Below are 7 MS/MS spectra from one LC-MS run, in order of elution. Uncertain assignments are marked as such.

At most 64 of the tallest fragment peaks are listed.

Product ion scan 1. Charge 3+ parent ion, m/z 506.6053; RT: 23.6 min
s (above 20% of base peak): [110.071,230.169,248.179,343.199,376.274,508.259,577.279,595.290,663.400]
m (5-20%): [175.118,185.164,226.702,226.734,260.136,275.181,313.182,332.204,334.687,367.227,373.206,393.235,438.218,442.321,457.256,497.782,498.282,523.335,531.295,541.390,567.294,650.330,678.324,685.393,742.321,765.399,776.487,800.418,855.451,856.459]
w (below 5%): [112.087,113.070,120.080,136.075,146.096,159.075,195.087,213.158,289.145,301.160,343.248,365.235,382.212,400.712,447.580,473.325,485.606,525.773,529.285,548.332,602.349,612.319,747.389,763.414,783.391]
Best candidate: [TMT6plex]-YDSM[Oxidation]LGT[Dehydrated]FK[TMT6plex]
ID confidence: 85%
Alternatives: other (15%)
Mods: a TMT 6/10/11-plex tag on the N-terminus, oxidation on M4, dehydration on T7 and a TMT 6/10/11-plex tag on K9 | Elemental formula: C64[13C]8H110N12[15N]2O19S | Theoretical neutral mass: 1516.8001 Da | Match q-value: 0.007
Fragment matches: 376.274 (y1 +K[TMT6plex]), 663.400 (y4 +GT[Dehydrated]F), 332.204 (y4 2+), 776.487 (y5 +L), 393.235 (b1 +[TMT6plex]-Y), 508.259 (b2 +D), 595.290 (b3 +S), 742.321 (b4 +M[Oxidation]), 577.279 (b3-H2O), 678.324 (b4-CH4SO), 365.235 (a1), 567.294 (a3), 120.080 (imm(F)), 136.075 (imm(Y)), 230.169 (whole tag)

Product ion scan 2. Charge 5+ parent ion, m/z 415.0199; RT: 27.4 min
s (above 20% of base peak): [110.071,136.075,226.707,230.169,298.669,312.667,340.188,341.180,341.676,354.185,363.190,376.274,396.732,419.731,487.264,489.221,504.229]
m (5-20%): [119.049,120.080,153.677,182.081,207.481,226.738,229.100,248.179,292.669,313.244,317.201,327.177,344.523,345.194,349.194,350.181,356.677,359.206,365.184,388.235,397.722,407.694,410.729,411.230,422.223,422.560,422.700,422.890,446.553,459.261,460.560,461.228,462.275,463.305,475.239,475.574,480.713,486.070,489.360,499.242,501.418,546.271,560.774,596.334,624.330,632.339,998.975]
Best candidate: [TMT6plex]-EQHTLIIYDDLSK[TMT6plex], carrying a calcium ion in place of two protons (+37.947 Da) at an undetermined site
ID confidence: 90%
Fragment matches: 376.274 (y1 +K[TMT6plex]), 463.305 (y2 +S), 365.184 (y4 2+ +D[Cation:Ca]L), 422.700 (y5 2+ +D), 504.229 (y6 2+ +Y), 560.774 (y7 2+ +I), 359.206 (b1 +[TMT6plex]-E), 487.264 (b2 +Q), 624.330 (b3 +H), 312.667 (b3 2+), 363.190 (b4 2+ +T), 419.731 (b5 2+ +L), 356.677 (y4-NH3 2+), 354.185 (b4-H2O 2+), 410.729 (b5-H2O 2+), 596.334 (a3), 110.071 (imm(H)), 136.075 (imm(Y)), 230.169 (whole tag)

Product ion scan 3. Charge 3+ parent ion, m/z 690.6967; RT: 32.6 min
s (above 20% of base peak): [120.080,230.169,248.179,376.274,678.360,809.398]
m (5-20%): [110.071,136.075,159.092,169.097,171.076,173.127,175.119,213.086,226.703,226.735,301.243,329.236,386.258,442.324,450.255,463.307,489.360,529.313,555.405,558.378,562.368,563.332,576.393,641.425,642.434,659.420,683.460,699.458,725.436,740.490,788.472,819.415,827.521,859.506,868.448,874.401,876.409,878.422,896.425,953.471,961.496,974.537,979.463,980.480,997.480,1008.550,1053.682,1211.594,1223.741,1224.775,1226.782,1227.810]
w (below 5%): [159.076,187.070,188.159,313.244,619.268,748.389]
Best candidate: [TMT6plex]-GYIDMSTVDAET[Dehydrated]SLK[TMT6plex]
ID confidence: 70%
Alternatives: [TMT6plex]-GYIDMSTVDAETS[Dehydrated]LK[TMT6plex] (15%); other (15%)
Same sequence; the site is what is uncertain.
Fragment matches under the best match: 376.274 (y1 +K[TMT6plex]), 489.360 (y2 +L), 576.393 (y3 +S), 659.420 (y4 +T[Dehydrated]), 788.472 (y5 +E), 859.506 (y6 +A), 974.537 (y7 +D), 450.255 (b2 +[TMT6plex]-GY), 563.332 (b3 +I), 678.360 (b4 +D), 809.398 (b5 +M), 896.425 (b6 +S), 997.480 (b7 +T), 1211.594 (b9 +VD), 558.378 (y3-H2O), 641.425 (y4-H2O), 878.422 (b6-H2O), 979.463 (b7-H2O), 868.448 (a6), 159.076 (DA-CO internal), 171.076 (T[Dehydrated]S internal), 187.070 (DA internal), 213.086 (ET[Dehydrated] internal), 136.075 (imm(Y)), 230.169 (whole tag), 980.480 (b7-H2O isotope)

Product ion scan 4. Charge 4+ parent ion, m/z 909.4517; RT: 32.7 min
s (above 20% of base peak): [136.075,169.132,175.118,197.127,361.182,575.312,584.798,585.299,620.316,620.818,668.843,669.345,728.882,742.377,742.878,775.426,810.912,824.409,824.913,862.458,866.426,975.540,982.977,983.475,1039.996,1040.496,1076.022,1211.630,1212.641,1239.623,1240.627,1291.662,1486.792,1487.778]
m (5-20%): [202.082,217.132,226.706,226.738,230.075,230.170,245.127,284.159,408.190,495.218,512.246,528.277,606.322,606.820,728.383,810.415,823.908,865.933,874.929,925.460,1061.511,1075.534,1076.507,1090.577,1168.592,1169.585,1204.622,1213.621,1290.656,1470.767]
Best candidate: [TMT6plex]-YRPSSAYNAPFYTTNGGAPVSNN[Deamidated]ISSLTIGER
ID confidence: 55%
Alternatives: [TMT6plex]-YRPSSAYN[Deamidated]APFYTTNGGAPVSNNISSLTIGER (20%); other (25%)
Same sequence; the site is what is uncertain.
Fragment matches under the best match: 175.118 (y1 +R), 361.182 (y3 +GE), 575.312 (y5 +TI), 775.426 (y7 +SL), 862.458 (y8 +S), 975.540 (y9 +I), 1090.577 (y10 +N[Deamidated]), 1204.622 (y11 +N), 1487.778 (y14 +PVS), 1168.592 (b8), 584.798 (b8 2+), 1239.623 (b9 +A), 620.316 (b9 2+), 668.843 (b10 2+ +P), 742.377 (b11 2+ +F), 823.908 (b12 2+ +Y), 1211.630 (a9), 284.159 (PVS internal), 408.190 (PFY internal), 136.075 (imm(Y)), 230.170 (whole tag), 585.299 (b8 2+ isotope), 620.818 (b9 2+ isotope), 669.345 (b10 2+ isotope), 824.409 (b12 2+ isotope), 824.913 (b12 2+ 2nd isotope), 1169.585 (b8 isotope), 1212.641 (a9 isotope)

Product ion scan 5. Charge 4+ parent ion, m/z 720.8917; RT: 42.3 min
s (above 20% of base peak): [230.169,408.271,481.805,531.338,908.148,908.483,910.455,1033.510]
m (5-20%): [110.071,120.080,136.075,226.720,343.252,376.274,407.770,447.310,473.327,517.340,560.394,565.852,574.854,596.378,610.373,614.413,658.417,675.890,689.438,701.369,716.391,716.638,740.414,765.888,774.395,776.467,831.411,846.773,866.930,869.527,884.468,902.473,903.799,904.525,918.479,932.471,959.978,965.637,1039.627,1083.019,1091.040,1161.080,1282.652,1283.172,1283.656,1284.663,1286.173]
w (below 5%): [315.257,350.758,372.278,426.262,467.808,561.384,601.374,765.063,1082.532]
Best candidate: unknown

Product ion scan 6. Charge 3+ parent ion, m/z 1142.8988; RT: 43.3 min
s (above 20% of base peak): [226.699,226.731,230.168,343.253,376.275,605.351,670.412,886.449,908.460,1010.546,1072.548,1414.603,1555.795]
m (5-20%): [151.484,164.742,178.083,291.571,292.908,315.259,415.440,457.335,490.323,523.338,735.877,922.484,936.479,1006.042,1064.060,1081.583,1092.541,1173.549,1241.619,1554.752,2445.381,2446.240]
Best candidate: [TMT6plex]-IFDSTDEFDDK[TMT6plex]VPTDC[Carbamidomethyl]APQDFFK[TMT6plex] as its M+2 isotope
ID confidence: 99%
Mods: a TMT 6/10/11-plex tag on the N-terminus, a TMT 6/10/11-plex tag on K11, carbamidomethylation on C16 and a TMT 6/10/11-plex tag on K23 | Elemental formula: C146[13C]12H233N30[15N]3O49S | Theoretical neutral mass: 3423.6789 Da | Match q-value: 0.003
Fragment matches: 376.275 (y1 +K[TMT6plex]), 523.338 (y2 +F), 670.412 (y3 +F), 1010.546 (y6 +PQD), 1081.583 (y7 +A), 1241.619 (y8 +C[Carbamidomethyl]), 1554.752 (y11 +PTD), 1006.042 (y13 2+ +K[TMT6plex]V), 343.253 (b1 +[TMT6plex]-I), 490.323 (b2 +F), 605.351 (b3 +D), 908.460 (b6 +STD), 1414.603 (b10), 886.449 (b11 2+ +K[TMT6plex]), 1092.541 (b15 2+), 315.259 (a1), 457.335 (K[TMT6plex]V internal), 230.168 (whole tag)

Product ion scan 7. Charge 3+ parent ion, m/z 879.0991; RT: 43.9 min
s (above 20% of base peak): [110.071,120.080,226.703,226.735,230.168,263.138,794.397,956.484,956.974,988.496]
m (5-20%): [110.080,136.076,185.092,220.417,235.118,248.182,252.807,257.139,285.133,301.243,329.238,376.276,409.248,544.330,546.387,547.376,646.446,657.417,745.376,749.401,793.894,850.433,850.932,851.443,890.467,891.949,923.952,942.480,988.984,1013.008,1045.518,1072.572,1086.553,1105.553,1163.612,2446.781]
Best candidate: [TMT6plex]-VTNLSEDTREPDLM[Oxidation]ELFHPF
ID confidence: 90%
Mods: a TMT 6/10/11-plex tag on the N-terminus and oxidation on M14 | Elemental formula: C114[13C]4H180N27[15N]O38S | Theoretical neutral mass: 2634.2839 Da | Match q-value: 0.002 | Peptide ends: one end was not made by the enzyme
Fragment matches: 263.138 (y2 +PF), 329.238 (b1 +[TMT6plex]-V), 544.330 (b3 +TN), 657.417 (b4 +L), 988.496 (b7 +SED), 793.894 (b12 2+), 850.433 (b13 2+ +L), 923.952 (b14 2+ +M[Oxidation]), 301.243 (a1), 110.071 (imm(H)), 120.080 (imm(F)), 230.168 (whole tag), 794.397 (b12 2+ isotope), 850.932 (b13 2+ isotope), 851.443 (b13 2+ 2nd isotope)

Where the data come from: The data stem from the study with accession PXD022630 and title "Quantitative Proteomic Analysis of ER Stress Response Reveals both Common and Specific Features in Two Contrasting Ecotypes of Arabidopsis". Taxonomy: Arabidopsis thaliana. The study compares the proteome response to endoplasmic reticulum stress, induced by tunicamycin, in seedlings of two Arabidopsis ecotypes (Col and Ler) differing in stress sensitivity, with a bzip28 bzip60 double mutant in the Col background as a further control. Untreated and treated seedlings were analysed in three biological replicates using TMT isobaric labelling, so each run holds a mix of conditions. Conditions of this sample: material: whole seedlings. Protein cleavage by trypsin. Fragment spectra were generated by HCD and measured on Q Exactive.